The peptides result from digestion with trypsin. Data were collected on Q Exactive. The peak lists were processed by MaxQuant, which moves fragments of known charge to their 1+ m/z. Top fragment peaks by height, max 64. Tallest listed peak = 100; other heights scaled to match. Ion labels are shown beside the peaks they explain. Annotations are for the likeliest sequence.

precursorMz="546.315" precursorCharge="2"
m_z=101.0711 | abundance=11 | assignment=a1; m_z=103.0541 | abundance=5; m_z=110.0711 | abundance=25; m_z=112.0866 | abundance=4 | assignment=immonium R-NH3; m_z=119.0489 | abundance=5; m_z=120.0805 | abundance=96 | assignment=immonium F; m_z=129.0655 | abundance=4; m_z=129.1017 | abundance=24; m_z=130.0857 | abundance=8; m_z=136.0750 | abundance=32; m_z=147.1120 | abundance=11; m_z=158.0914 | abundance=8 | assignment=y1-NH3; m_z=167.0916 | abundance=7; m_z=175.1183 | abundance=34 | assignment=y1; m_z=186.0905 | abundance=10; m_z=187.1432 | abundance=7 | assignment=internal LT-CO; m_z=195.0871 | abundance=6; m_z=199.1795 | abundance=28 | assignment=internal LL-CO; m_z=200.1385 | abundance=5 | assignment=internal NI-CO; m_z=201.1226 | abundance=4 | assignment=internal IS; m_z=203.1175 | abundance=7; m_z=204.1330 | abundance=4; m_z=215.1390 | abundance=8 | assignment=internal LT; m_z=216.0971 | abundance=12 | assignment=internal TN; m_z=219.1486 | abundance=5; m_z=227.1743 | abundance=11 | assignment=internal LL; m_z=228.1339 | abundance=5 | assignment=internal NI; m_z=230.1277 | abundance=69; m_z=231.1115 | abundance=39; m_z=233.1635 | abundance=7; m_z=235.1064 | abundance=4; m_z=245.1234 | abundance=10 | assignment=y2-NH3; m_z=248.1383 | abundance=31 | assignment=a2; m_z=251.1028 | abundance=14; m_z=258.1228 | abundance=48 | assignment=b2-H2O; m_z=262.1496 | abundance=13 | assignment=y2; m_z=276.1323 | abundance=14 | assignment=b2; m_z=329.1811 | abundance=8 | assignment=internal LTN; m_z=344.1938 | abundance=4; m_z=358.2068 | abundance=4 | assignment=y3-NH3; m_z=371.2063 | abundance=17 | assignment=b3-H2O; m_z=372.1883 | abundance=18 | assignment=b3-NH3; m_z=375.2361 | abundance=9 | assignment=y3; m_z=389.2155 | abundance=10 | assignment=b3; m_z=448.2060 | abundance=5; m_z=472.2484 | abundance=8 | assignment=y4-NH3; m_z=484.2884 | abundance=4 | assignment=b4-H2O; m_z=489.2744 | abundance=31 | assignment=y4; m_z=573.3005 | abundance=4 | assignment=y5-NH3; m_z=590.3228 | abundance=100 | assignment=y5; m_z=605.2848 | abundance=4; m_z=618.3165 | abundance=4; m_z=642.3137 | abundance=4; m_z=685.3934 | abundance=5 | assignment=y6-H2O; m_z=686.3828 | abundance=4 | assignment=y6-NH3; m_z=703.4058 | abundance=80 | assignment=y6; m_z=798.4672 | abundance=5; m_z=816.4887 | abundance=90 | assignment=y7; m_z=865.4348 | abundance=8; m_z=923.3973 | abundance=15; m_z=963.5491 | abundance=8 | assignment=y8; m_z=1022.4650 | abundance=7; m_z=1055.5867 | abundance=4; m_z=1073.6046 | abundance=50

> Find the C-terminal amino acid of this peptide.
Arginine (R)

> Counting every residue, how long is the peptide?
A total of 9 residues.

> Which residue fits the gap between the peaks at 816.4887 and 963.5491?
The distance between the peaks is 147.0604, which fits the residue mass of phenylalanine (F), 147.0684.

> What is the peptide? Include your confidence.
QFLLTNISR [99%]

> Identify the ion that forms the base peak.
m/z 590.3228, ion y5, the last 5 residues (TNISR), charge 1+.

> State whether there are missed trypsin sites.
No site was missed.